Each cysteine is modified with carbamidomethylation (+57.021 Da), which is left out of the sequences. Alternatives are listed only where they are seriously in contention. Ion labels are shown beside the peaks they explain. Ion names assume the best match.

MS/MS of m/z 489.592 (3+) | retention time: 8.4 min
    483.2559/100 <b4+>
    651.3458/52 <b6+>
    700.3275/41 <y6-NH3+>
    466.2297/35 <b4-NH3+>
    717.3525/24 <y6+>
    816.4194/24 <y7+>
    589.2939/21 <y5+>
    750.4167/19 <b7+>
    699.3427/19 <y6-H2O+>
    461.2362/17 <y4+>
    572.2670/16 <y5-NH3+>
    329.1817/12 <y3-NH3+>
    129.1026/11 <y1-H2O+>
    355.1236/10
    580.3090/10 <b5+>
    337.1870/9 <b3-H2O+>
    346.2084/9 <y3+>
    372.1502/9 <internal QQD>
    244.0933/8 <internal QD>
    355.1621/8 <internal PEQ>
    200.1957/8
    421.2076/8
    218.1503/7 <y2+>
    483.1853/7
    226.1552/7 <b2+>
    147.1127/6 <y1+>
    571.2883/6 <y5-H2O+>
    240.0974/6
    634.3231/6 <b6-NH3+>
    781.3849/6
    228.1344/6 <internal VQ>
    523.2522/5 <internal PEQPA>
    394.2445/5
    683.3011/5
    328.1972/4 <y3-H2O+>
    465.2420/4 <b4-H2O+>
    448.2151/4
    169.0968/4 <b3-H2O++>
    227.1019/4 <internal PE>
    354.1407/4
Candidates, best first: {"KPEQPAVQQDQAK": "firm, 99%"}
Mods: none
Bond coverage: 10 of 12
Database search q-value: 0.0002
Protein: Neurofilament heavy polypeptide (LOC725960, A0A7M7FZR7)
Order not fixed by the main ion series: K1-P2, E3-Q4

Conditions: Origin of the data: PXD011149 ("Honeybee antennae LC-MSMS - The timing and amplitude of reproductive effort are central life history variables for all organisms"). Sample: Apis mellifera. The study asks why honey bees selected for royal jelly production raise far more queens, focusing on sensory differences in nurse bees. Antennal proteomes of nurse bees from unselected Italian bees and royal jelly bees (3 colonies each) were compared by label-free quantification. Protease for the digest: trypsin. Mass spectrometer: Q Exactive.